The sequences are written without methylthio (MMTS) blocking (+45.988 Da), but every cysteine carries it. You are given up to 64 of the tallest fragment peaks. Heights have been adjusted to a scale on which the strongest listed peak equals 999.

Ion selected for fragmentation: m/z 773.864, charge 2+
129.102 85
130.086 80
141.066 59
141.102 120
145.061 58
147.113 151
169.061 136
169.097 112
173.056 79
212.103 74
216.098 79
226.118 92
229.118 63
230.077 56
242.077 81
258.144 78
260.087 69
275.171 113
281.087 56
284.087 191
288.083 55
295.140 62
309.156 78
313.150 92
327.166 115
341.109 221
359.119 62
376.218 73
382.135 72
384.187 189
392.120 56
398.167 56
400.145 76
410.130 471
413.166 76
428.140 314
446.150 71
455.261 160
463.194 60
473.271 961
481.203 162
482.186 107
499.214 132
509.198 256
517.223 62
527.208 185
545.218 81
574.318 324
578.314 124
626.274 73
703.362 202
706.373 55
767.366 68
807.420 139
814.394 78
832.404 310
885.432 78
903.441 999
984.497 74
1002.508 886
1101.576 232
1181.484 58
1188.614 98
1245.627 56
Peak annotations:
y1 +K	147.113
y2 +Q	275.171
y3 +T	376.218
y4 +P	473.271
y5 +T	574.318
y6 +E	703.362
y7 +E	832.404
y8 +A	903.441
y9 +V	1002.508
y10 +V	1101.576
y11 +S	1188.614
y12 +G	1245.627
b4	359.119
b5 +S	446.150
b6 +V	545.218
y1-H2O	129.102
y1-NH3	130.086
y2-NH3	258.144
y4-H2O	455.261
y7-H2O	814.394
y8-H2O	885.432
y9-H2O	984.497
b2-H2O	169.061
b3-H2O	284.087
b4-H2O	341.109
b5-H2O	428.140
b6-H2O	527.208
b7-H2O	626.274
a6	517.223
internal GS	145.061
internal GD	173.056
internal GDG	230.077
internal DGS-H2O	242.077
internal DGS	260.087
internal PTQ-H2O	309.156
internal PTQ	327.166
Call: EGDGSVVAEETPTQK (99%)
PTMs: none
Molecular formula: C63H103N17O28
Monoisotopic mass: 1545.7158 Da
Explained intensity: 70%
Neutral mass: 1545.713 Da

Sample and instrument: The sample was obtained from Marchantia polymorpha. The sample was digested using trypsin. The fragmentation method was HCD, and the measurements were made on Orbitrap Exploris 480.